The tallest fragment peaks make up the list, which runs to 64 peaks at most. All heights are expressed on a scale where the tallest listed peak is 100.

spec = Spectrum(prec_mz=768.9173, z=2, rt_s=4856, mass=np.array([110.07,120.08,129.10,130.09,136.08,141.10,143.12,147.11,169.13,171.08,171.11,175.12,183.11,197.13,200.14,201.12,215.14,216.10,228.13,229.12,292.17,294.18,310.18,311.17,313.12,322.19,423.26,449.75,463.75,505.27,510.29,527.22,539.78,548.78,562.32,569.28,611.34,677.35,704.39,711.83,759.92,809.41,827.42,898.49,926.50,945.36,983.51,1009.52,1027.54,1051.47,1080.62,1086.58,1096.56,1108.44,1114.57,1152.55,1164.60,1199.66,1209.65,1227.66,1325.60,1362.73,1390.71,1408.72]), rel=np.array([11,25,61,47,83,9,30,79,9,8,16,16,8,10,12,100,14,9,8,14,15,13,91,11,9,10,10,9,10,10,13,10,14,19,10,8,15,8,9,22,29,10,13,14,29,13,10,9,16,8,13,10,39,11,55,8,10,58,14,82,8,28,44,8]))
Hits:
- ELIREEGVTSLYK (0.99)
Formula: C68H113N17O23; Calculated mass: 1535.8195 Da; Error: +0.3 ppm; Share of listed intensity explained: 72%; Bonds covered: 7 of 12; Protein's organism: Mus musculus; Order not shown by the fragments: L2-G7
Assignments:
- 201.12: int. VT
- 310.18: y2
- 136.08: Y immonium
- 1227.66: b11
- 147.11: y1
- 129.10: y1-H2O
- 1199.66: a11
- 1114.57: b10
- 130.09: y1-NH3
- 1390.71: b12
- 1096.56: b10-H2O
- 926.50: b8
- 759.92: prec-H2O^2
- 1362.73: a12
- 548.78: b10-H2O^2
- 1027.54: b9
- 292.17: y2-H2O
- 611.34: y5
- 1209.65: b11-H2O
- 898.49: a8
- 215.14: a2
- 827.42: b7
- 510.29: y4
- 423.26: y3
- 1086.58: a10
- 463.75: b8^2
- 505.27: b9-H2O^2
- 1164.60: y10-NH3
- 809.41: b7-H2O
- 704.39: y12^2
- 183.11: int. VT-H2O

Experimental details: Organism(s): Mus musculus. The sample: genotype: wild type. Digestion was done with trypsin. Tandem mass spectra were obtained on Q Exactive Plus by means of HCD fragmentation.